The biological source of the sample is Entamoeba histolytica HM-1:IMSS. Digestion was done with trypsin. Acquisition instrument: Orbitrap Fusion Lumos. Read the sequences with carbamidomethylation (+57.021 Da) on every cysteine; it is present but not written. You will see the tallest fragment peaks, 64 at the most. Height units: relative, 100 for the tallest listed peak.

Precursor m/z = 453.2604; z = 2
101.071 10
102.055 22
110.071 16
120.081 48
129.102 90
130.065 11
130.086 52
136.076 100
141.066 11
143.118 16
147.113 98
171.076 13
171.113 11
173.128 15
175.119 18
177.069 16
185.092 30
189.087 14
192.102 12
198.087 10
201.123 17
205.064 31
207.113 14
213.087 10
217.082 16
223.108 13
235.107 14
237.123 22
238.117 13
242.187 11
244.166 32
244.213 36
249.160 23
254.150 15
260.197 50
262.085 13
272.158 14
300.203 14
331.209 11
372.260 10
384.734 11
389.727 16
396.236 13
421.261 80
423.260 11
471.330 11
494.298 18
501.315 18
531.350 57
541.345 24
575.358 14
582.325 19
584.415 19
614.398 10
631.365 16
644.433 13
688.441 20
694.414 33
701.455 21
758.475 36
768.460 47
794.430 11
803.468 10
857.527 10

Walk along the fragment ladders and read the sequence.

The precursor m/z of 453.2604 at charge 2+ translates to a neutral mass of 904.506 Da.

y ions: C-terminus first, starting mass water plus a proton (19.018):
y1 147.113: +128.095 = K
y2 260.197: +113.084 = L/I
y 531.350: +271.153 = an unread stretch
y 644.433: +113.083 = L/I
y 701.455: +57.022 = G
y 758.475: +57.020 = G
MH+ exceeds the last y ion by 147.04, corresponding to M(+15.99)

Start at 1.007 (a proton) and follow the b series from the N-terminus:
b2 205.064: +204.057 = perhaps G + M(+15.99) (order unknown)
b3 262.085: +57.021 = G

From these steps alone: M(ox)GGL[271.153]LK. Each L may be isoleucine.

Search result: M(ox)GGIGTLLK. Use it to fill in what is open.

GTL accounts for the 271.153 gap (calc. 271.153).
Whole peptide: calculated 904.505 Da, measured 904.506.

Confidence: 0.99
Peak identities:
y1: 147.113
y2: 260.197
y5: 531.350
y6: 644.433
y7: 701.455
y8: 758.475
b2: 205.064
b3: 262.085
y1-18: 129.102
y1-17: 130.086
y2-18: 242.187
b2-64: 141.066
b3-64: 198.087
b7-64: 582.325
a2: 177.069
parent-64^2: 421.261
int IGT-18: 254.150
int IGT: 272.158